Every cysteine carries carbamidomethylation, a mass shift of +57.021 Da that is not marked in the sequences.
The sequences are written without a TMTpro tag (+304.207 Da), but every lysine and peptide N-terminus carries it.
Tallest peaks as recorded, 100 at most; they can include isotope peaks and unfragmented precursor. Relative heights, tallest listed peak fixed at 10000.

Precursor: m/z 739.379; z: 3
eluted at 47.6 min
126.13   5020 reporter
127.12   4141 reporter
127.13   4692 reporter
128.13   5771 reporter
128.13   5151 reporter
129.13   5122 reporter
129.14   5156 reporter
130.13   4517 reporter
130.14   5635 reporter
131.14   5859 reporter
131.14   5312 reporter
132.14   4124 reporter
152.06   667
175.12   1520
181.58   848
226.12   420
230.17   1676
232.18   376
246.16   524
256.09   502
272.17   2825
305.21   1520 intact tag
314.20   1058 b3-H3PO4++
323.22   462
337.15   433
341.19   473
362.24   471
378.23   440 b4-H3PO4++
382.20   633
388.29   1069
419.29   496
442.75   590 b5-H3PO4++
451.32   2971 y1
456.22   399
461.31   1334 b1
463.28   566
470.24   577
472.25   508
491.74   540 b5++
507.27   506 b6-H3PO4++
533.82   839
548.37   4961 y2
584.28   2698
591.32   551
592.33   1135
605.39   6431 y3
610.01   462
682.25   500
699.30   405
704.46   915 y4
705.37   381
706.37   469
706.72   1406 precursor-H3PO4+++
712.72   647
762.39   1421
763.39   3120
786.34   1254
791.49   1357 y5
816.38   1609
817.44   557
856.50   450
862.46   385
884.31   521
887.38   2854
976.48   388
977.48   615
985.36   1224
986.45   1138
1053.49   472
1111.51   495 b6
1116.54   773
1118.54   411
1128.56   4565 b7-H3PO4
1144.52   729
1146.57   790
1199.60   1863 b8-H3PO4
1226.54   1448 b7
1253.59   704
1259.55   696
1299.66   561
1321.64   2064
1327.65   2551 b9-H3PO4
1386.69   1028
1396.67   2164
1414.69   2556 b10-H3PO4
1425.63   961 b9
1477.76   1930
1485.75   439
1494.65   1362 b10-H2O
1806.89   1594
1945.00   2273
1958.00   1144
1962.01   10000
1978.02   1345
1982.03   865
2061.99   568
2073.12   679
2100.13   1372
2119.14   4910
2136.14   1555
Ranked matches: {"RPS(+79.97)QEEDAQSVGPK": 0.99}
Modified residues: phosphorylation on S3
Monoisotopic mass: 2215.1131 Da
Intensity explained: 56%
Backbone bonds with an ion: 9 of 13
Stretches of unproven order: P2-E5, A8-Q9

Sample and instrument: The specimen is from Mus musculus. Experimental condition: material: chondrocytes; extract: phosphopeptide enriched (Fe-NTA); fraction: 12. Proteolysis: trypsin. For these measurements the instrument was Orbitrap Fusion Lumos.